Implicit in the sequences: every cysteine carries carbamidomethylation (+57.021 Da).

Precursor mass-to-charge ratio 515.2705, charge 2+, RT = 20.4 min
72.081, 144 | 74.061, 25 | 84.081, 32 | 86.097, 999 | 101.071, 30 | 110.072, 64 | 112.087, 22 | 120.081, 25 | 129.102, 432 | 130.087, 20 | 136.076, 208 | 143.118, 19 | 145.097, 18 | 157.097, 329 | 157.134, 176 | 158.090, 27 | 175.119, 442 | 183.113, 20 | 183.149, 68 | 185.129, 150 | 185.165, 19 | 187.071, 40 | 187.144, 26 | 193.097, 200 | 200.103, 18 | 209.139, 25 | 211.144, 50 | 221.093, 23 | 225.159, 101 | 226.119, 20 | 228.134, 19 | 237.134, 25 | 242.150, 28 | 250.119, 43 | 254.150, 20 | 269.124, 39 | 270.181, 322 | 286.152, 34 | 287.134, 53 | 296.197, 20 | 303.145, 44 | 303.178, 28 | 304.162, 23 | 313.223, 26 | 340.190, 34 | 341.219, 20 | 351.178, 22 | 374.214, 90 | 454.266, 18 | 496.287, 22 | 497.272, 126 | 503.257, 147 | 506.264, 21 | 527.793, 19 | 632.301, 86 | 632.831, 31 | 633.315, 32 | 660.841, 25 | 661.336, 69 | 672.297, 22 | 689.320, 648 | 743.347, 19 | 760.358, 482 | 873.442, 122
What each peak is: Imm-V 72.081, Imm-L/I 86.097, Imm-Q 101.071, Imm-R-NH3 112.087, a2 129.102, b2 157.097, int LA-CO 157.134, y1-NH3 158.090, y1 175.119, int LA 185.129, int GE 187.071, int AQ 200.103, int LAG 242.150, b3 270.181, y2-NH3 286.152, y2 303.178, a4 313.223, b4 341.219, y3 374.214, y4 503.257, p-H2O 2+ 506.264, y5 632.301, y6-NH3 672.297, y6 689.320, y7 760.358, y8 873.442
Candidate: GVLAGEEAQR - confident, 99%
Modifications: none
Formula: C42H72N14O16
Calculated monoisotopic mass: 1028.5251 Da
Matched intensity: 75%

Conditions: Protein digestion was performed with trypsin. Fragment spectra were generated by HCD and measured on Q Exactive.